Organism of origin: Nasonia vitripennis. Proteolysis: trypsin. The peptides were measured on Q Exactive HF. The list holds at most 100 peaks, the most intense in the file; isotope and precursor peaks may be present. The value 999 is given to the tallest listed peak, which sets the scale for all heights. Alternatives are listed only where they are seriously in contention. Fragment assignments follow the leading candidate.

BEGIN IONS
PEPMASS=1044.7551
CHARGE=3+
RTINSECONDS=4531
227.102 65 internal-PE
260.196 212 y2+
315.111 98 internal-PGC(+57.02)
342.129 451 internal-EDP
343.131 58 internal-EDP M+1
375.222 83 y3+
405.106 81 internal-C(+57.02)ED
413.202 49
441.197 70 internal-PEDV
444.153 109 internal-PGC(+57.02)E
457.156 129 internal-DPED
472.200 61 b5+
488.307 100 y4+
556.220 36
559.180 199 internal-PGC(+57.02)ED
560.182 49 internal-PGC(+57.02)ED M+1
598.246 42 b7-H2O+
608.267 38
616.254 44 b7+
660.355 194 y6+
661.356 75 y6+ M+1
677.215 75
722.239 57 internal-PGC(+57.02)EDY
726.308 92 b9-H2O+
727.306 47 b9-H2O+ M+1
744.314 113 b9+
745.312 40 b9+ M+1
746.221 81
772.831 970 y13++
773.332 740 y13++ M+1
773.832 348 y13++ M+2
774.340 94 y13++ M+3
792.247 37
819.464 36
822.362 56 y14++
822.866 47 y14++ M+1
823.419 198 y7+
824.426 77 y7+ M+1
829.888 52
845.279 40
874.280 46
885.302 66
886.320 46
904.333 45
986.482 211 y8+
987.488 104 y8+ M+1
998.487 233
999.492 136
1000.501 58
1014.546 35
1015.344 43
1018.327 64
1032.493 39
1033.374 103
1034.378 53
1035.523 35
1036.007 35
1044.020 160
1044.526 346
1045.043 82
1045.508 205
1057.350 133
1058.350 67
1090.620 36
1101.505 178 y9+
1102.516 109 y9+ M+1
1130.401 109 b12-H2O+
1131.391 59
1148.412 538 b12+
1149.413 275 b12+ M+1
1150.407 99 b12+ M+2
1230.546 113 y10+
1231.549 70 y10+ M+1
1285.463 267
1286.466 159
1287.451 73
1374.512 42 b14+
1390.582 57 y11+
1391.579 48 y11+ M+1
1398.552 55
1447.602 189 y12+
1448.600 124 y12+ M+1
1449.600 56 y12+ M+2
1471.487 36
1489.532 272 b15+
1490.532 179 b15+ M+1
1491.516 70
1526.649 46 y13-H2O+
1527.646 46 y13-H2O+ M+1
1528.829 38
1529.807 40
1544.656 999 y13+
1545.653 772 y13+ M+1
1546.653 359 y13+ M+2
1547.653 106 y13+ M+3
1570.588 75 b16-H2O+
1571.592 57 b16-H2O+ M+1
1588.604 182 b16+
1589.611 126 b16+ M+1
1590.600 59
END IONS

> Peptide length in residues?
29 residues in total.

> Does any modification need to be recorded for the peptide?
Yes. Mods: carbamidomethylation on C10 and carbamidomethylation on C19.

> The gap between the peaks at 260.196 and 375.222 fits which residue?
The separation is 115.026, consistent with aspartate (D) at residue mass 115.027.

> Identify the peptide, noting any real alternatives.
IGDADGSGAC(+57.02)EDPEDVPGC(+57.02)EDYYGDLDLK [firm]